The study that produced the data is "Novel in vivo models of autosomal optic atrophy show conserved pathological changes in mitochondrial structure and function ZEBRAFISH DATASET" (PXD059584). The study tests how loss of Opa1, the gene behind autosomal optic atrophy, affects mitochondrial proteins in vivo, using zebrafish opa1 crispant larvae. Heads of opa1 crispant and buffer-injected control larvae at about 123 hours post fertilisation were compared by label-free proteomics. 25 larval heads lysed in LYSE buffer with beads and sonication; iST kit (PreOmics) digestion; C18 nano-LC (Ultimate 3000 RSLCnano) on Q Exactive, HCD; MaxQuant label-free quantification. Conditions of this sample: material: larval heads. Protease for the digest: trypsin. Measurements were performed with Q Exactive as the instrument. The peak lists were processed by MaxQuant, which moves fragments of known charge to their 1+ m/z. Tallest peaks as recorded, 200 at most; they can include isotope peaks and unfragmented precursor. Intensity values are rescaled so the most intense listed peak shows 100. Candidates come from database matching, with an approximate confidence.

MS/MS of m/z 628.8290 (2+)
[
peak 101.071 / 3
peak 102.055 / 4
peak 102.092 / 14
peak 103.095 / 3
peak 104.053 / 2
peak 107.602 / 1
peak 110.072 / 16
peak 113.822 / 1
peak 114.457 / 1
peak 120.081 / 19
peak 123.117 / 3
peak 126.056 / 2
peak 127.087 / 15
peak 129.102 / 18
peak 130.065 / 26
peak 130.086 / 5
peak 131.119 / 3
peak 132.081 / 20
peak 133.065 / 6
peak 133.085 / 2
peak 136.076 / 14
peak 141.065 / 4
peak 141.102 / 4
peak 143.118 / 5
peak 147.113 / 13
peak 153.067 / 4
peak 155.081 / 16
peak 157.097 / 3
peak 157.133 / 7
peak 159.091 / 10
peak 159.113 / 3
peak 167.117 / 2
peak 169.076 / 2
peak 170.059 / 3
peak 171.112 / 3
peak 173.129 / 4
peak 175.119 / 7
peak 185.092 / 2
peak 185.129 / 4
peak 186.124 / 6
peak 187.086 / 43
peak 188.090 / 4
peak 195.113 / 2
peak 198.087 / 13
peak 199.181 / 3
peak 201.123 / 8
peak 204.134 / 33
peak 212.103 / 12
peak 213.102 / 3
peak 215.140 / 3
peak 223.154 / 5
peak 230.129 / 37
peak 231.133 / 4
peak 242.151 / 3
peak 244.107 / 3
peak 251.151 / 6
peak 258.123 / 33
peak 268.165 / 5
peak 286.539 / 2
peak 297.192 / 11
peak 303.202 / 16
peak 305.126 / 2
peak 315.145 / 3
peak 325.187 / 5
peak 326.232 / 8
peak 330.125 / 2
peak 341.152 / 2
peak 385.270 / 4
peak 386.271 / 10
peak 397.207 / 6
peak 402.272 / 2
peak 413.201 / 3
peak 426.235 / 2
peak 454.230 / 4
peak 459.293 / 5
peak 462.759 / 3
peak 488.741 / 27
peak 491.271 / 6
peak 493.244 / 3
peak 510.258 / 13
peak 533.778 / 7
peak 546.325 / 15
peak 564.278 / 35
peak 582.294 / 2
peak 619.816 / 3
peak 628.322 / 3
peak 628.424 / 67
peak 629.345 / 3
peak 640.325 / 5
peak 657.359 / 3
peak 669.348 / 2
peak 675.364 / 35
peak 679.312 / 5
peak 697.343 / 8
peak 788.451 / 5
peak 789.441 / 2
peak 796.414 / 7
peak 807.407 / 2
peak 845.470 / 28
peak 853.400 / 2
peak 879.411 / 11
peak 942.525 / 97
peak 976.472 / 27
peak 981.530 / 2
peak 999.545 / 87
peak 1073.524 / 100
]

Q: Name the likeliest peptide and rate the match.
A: AWGPGLESGVVGK
How sure: 90%

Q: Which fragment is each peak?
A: 942.525 -> y10, 999.545 -> y11, 230.129 -> a2, 675.364 -> y7, 258.123 -> b2, 204.134 -> y2, 845.470 -> y9, 129.102 -> y1-H2O, 303.202 -> y3, 546.325 -> y6, 147.113 -> y1, 212.103 -> internal GPG, 159.091 -> immonium W, 186.124 -> y2-H2O, 397.207 -> internal PGLE, 491.271 -> y11-H2O²⁺, 130.086 -> y1-NH3, 325.187 -> internal GPGL, 788.451 -> y8, 268.165 -> internal PGL, 459.293 -> y5, 102.055 -> immonium E, 231.133 -> a2+i, 462.759 -> y10-H2O²⁺, 315.145 -> b3, 657.359 -> y7-H2O, 981.530 -> y11-H2O, 402.272 -> y4